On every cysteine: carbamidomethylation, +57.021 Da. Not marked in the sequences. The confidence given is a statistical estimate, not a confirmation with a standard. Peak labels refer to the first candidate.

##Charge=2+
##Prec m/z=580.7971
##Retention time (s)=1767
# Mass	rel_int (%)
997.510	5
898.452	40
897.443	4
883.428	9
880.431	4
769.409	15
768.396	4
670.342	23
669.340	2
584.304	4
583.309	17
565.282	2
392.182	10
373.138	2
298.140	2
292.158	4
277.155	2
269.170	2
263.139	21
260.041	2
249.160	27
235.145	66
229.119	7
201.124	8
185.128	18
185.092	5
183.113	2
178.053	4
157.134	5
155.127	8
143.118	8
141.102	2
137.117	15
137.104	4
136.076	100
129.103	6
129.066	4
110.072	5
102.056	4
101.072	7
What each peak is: y1 = 185.128 | y5 = 583.309 | y5 2+ = 292.158 | y6 = 670.342 | y7 = 769.409 | y8 = 898.452 | b2 = 263.139 | b3 = 392.182 | a2 = 235.145 | int(SP) = 185.092 | int(VE-CO) = 201.124 | int(VE) = 229.119 | immonium E = 102.056 | immonium Y = 136.076
Peptide call: YVEVSPATER(+10)
Certainty: secure
Chemical formula: C44[13C]6H79N9[15N]4O18 | Matched intensity: 70% | Bonds covered: 5 of 9 | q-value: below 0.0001 | Protein: RNA-binding protein 12 (RBM12, Q9NTZ6) | Residues the ladder does not order: Y1-V2, P6-E9

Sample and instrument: Sample conditions: organism: Homo sapiens; hepatitis C virus; strain: Huh7.5; material: cell lysate streptavidin pull-down; extract: biotinylated proteins, streptavidin enrichment, in-gel trypsin digest. The sample was digested using trypsin. MS2 spectra: HCD, acquired on Q Exactive.